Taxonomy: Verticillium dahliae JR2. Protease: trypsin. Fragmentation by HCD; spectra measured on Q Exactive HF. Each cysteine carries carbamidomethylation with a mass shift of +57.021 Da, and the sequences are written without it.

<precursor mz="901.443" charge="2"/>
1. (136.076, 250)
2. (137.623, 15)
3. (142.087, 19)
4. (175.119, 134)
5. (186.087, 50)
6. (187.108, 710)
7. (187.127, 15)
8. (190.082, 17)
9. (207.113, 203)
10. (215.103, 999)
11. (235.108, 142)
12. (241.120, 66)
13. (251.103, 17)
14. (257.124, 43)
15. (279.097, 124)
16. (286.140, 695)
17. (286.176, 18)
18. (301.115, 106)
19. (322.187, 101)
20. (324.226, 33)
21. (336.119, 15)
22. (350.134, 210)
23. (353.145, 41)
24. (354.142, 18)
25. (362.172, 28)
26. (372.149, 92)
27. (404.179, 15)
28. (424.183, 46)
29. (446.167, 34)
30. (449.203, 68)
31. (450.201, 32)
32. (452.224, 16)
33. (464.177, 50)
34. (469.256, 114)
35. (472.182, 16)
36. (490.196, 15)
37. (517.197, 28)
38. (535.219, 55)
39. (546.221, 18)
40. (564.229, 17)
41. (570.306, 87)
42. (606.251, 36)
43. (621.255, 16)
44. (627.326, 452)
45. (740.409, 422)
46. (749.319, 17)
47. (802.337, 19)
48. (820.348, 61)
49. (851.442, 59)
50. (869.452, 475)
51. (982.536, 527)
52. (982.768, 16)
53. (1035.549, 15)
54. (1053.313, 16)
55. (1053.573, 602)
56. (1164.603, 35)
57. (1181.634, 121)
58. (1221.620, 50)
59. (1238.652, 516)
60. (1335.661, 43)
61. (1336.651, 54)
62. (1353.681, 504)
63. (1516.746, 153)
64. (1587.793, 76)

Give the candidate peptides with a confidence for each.
* DVAYDGQALELGTFFR 99%

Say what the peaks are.
m/z 136.076: Imm-Y
m/z 175.119: y1
m/z 186.087: internal-GQ
m/z 187.108: a2
m/z 207.113: internal-AY-28
m/z 215.103: b2
m/z 235.108: internal-AY
m/z 251.103: internal-YD-28
m/z 257.124: internal-GQA
m/z 279.097: internal-YD
m/z 286.140: b3
m/z 301.115: internal-DGQ
m/z 322.187: y2
m/z 336.119: internal-YDG
m/z 350.134: internal-AYD
m/z 372.149: internal-DGQA
m/z 449.203: b4
m/z 464.177: internal-YDGQ
m/z 469.256: y3
m/z 546.221: b5-18
m/z 564.229: b5
m/z 570.306: y4
m/z 621.255: b6
m/z 627.326: y5
m/z 740.409: y6
m/z 802.337: b8-18
m/z 820.348: b8
m/z 851.442: y7-18
m/z 869.452: y7
m/z 982.536: y8
m/z 1053.573: y9
m/z 1164.603: y10-17
m/z 1181.634: y10
m/z 1221.620: y11-17
m/z 1238.652: y11
m/z 1335.661: y12-18
m/z 1336.651: y12-17
m/z 1353.681: y12
m/z 1516.746: y13
m/z 1587.793: y14

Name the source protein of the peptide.
Phosphatidylethanolamine-binding protein (BJF96_g6221, A0A2J8FCZ7), residues 39 to 54.

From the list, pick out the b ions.
b2, b3, b4, b5, b6 and b8.

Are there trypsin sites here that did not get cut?
No missed sites.

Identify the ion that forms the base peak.
Ion: b2. m/z: 215.103. Corresponds to the first 2 residues (DV), charge 1+.